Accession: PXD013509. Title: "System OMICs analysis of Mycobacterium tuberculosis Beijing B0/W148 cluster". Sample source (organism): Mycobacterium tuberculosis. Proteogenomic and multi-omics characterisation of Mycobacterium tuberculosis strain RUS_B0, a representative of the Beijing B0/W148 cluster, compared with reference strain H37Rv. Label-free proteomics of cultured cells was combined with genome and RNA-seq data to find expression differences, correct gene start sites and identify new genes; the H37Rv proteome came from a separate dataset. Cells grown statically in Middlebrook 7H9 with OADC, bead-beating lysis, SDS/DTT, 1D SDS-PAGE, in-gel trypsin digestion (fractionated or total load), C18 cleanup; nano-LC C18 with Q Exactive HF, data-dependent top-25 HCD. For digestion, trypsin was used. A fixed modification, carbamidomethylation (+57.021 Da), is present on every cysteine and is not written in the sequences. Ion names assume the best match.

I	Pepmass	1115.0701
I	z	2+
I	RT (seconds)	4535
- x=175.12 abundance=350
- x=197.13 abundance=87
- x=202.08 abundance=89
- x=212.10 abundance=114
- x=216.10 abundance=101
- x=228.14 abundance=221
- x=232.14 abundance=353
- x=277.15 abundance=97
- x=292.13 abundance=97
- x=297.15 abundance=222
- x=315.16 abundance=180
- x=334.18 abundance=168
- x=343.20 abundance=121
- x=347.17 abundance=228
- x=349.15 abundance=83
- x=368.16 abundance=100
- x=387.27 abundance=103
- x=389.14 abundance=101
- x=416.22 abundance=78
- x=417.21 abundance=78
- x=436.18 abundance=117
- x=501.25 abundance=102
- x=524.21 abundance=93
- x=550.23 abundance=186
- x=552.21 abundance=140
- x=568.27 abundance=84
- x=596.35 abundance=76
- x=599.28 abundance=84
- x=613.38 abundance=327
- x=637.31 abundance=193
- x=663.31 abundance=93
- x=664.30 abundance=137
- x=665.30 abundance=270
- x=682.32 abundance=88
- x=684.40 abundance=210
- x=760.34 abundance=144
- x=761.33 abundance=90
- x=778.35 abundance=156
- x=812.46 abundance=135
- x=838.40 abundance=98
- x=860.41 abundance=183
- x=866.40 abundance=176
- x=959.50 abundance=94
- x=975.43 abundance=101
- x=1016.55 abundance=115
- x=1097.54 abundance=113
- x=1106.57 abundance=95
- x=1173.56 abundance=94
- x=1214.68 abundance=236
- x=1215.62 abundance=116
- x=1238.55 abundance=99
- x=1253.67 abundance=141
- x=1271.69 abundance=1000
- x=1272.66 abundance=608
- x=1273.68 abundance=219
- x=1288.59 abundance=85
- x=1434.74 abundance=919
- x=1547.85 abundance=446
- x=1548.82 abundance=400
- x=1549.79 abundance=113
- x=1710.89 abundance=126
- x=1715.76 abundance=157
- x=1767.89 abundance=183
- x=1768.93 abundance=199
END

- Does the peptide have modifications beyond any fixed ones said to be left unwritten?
  Nope.

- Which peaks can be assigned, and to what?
  175.12,y1
202.08,internal-NS
228.14,b2
292.13,internal-SFG
297.15,b3-H2O
315.16,b3
334.18,internal-GYL
349.15,internal-NSF
368.16,internal-FGY
387.27,y3
501.25,b5-H2O
596.35,y5-NH3
613.38,y5
664.30,b6-H2O
665.30,b6-NH3
682.32,b6
684.40,y6
812.46,y7
1016.55,y9
1106.57,parent-NH3++
1253.67,y12-H2O
1271.69,y12
1434.74,y13
1547.85,y14
1710.89,y15
1767.89,y16

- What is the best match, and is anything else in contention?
  INSFGYLYGTPGFQAPEIVR
Est. probability: 99%
Not ruled out: none

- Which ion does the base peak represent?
  Identity of m/z 1271.69: y12 - the last 12 residues (GTPGFQAPEIVR), charge 1+.

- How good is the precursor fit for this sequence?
  We calculate m/z 1115.0706, so the error is -0.4 ppm.

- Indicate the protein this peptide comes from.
  Serine/threonine-protein kinase PknG (pknG, P9WI73), residues 300 to 319.

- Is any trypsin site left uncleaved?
  No, none.